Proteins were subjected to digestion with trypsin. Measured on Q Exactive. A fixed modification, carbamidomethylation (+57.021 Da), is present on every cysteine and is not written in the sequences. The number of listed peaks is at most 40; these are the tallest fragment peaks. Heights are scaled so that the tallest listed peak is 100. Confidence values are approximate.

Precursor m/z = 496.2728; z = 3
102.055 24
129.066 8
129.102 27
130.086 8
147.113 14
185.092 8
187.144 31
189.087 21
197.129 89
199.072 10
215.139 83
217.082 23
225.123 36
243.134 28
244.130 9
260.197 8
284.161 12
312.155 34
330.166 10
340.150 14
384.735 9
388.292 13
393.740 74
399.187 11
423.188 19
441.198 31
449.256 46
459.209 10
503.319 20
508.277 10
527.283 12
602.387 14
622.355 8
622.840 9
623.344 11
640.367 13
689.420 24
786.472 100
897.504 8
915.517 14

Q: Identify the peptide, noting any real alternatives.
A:
- ELDTLEPSVDKLK, confident, 99%

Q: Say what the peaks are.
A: a_1 (102.055); y_1-H2O (129.102); y_1-NH3 (130.086); y_1 (147.113); internal PS (185.092); internal DT-CO (189.087); internal DT-H2O (199.072); a_2 (215.139); internal DT (217.082); b_2-H2O (225.123); b_2 (243.134); internal DK (244.130); y_2 (260.197); internal PSV (284.161); a_3 (330.166); b_3-H2O (340.150); y_7-H2O++ (384.735); y_3 (388.292); y_7++ (393.740); internal PSVD (399.187); b_4-H2O (441.198); y_8-H2O++ (449.256); b_4 (459.209); y_4 (503.319); internal PSVDK (527.283); y_5 (602.387); y_11++ (622.840); y_11++ isotope (623.344); internal PSVDKL (640.367); y_6 (689.420); y_7 (786.472); y_8-H2O (897.504); y_8 (915.517)

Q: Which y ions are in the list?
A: y1, y2, y3, y4, y5, y6, y7, y8 and y11.